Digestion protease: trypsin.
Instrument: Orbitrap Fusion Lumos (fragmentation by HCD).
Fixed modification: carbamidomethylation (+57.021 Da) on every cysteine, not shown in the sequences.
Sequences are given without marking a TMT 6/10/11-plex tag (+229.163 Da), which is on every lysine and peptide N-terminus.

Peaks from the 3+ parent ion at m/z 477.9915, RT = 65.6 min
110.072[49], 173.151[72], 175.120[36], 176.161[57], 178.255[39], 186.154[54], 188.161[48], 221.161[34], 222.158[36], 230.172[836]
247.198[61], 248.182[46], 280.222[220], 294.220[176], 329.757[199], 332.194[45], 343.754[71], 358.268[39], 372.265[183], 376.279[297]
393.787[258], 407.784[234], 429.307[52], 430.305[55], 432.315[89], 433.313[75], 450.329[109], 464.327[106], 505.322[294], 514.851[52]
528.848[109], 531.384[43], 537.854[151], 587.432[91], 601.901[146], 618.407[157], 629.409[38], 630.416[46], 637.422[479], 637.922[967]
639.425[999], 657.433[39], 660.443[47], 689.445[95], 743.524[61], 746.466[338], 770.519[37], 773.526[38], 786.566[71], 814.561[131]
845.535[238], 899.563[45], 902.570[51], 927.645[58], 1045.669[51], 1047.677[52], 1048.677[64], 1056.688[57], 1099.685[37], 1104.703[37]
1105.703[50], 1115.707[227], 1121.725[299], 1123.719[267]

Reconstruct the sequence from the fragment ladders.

The precursor at m/z 477.9915 with charge 3+ has a neutral mass of 1430.953 Da.

The y series is read from the C-terminus and starts from water plus a proton (19.018):
y1 376.279: +357.261 = K(+229.16)
y2 505.322: +129.043 = E
y3 618.407: +113.085 = L/I
y4 689.445: +71.038 = A
y5 746.466: +57.021 = G
y6 845.535: +99.069 = V
How far from the last y ion to MH+? 586.42 = K(+229.16) with the terminal +229.16

b ladder (N-terminus first), start = proton (1.007):
b1 587.432: +586.425 = K(+229.16) with the terminal +229.16
b(n) 743.524: +156.092 = possibly R, or G + V (order not shown)
b(n) 814.561: +71.037 = A
b(n) 927.645: +113.084 = L/I
b(n) 1056.688: +129.043 = E
From the last b ion up to MH+ less water: 357.26 = K(+229.16)

Peptide matched to the spectrum: KVGAIEK, computed mass 1430.943 Da. Telling L from I takes more than these masses.

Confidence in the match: very high
Fragment assignments: 376.28 (y1), 505.32 (y2), 618.41 (y3), 689.45 (y4), 746.47 (y5), 845.54 (y6), 587.43 (b1), 294.22 (b1²⁺), 343.75 (b2²⁺), 743.52 (b3), 372.27 (b3²⁺), 814.56 (b4), 407.78 (b4²⁺), 927.65 (b5), 464.33 (b5²⁺), 1056.69 (b6), 528.85 (b6²⁺), 358.27 (y1-H2O), 786.57 (a4), 230.17 (tag ion)